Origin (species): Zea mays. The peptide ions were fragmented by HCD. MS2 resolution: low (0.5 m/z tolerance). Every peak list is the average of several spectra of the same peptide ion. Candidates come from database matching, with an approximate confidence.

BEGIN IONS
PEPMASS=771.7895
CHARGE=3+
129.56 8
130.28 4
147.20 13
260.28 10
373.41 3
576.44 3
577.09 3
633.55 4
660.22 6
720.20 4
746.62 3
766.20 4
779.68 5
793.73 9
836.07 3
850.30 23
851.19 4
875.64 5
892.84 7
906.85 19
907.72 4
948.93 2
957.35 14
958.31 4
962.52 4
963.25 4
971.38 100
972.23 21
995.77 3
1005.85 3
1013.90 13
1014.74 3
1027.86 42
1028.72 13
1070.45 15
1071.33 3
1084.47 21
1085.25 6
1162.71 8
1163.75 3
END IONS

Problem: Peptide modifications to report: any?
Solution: No, none.

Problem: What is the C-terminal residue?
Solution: Lysine, K.

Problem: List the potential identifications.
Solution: RSILYIETADRPGLLLEIIK, probability 0.99

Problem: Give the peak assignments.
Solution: y1 +K 147.20, y2 +I 260.28, y3 +I 373.41, y9 995.77, y10++ +R 576.44, b5 633.55, b6 +I 746.62, b7 +E 875.64, b10 +TAD 1162.71, b11++ +R 660.22, b14++ +PGL 793.73, b15++ +L 850.30, b16++ +L 906.85, b17++ +E 971.38, b18++ +I 1027.86, b19++ +I 1084.47, y19-H2O++ 1070.45, precursor-H2O+++ 766.20, b10 iso1 1163.75